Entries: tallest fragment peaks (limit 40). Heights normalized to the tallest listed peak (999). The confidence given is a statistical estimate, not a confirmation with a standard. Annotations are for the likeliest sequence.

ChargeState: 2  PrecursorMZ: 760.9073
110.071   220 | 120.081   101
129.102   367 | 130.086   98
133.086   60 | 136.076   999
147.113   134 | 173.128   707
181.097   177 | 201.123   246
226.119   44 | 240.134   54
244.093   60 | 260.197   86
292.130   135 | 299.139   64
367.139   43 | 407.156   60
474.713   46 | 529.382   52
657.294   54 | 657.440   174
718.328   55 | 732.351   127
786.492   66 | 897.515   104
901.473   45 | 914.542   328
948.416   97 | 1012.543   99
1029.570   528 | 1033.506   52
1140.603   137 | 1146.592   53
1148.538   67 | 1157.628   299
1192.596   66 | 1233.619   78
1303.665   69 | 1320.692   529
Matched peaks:
mz,ion
129.10,y1-H2O
130.09,y1-NH3
136.08,immonium Y
147.11,y1
173.13,a2
201.12,b2
244.09,int QD
260.20,y2
292.13,int YQ
407.16,int YQD
529.38,y4
657.44,y5
897.52,y7-NH3
914.54,y7
1012.54,y8-NH3
1029.57,y8
1140.60,y9-NH3
1148.54,b9
1157.63,y9
1303.67,y10-NH3
1320.69,y10
First choice: SIYQDQEQRILK, probability 99%
Mods: none
Calculated monoisotopic mass: 1519.7995 Da
Explained intensity: 78%
Bond coverage: 9 of 11
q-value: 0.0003
From protein: Double-stranded RNA-specific adenosine deaminase (ADAR, P55265)
Measured neutral mass: 1519.800 Da

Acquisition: The specimen is from Homo sapiens. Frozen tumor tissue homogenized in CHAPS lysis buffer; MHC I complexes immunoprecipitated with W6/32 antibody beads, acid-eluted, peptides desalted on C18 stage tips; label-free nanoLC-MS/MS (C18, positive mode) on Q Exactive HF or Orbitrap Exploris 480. The sample: material: lung tumor tissue; clinical group: non-small cell lung carcinoma; extract: MHC class I immunoprecipitation (W6/32), eluted peptides. Measurement was carried out with no protease digestion.